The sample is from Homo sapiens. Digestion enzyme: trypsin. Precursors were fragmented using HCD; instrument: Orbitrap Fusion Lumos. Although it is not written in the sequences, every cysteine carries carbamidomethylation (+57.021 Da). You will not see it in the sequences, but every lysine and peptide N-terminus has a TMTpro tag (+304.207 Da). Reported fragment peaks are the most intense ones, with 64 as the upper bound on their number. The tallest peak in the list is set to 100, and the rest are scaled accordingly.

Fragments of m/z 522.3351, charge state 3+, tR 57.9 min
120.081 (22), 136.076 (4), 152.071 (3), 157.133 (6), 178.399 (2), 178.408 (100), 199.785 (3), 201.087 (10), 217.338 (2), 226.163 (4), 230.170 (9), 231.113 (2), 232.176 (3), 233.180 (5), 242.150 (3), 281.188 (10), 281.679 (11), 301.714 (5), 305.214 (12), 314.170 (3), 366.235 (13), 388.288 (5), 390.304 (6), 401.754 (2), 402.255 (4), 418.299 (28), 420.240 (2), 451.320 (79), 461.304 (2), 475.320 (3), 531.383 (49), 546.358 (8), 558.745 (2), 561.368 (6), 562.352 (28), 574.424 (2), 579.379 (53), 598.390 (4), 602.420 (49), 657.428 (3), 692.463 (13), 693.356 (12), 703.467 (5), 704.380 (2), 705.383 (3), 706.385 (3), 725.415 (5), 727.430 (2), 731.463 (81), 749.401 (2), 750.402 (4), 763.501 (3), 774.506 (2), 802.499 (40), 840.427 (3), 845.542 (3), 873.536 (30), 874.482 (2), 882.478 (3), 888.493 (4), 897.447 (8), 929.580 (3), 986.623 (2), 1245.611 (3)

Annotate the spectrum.
451.320: y(1)+, 226.163: y(1)++, 579.379: y(2)+, 692.463: y(3)+, 763.501: y(4)+, 418.299: b(1)+, 531.383: b(2)+, 602.420: b(3)+, 731.463: b(4)+, 802.499: b(5)+, 873.536: b(6)+, 986.623: b(7)+, 561.368: y(2)-H2O+, 562.352: y(2)-NH3+, 281.679: y(2)-NH3++, 390.304: a(1)+, 574.424: a(3)+, 703.467: a(4)+, 774.506: a(5)+, 845.542: a(6)+, 201.087: internal-AE, 242.150: internal-LQ, 314.170: internal-LAE, 305.214: cleaved tag

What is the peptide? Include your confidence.
LLAEAALQK
Certainty: 0.99
Alternative assignments: none

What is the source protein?
WD repeat-containing protein 35 (WDR35, Q9P2L0), residues 701 to 709.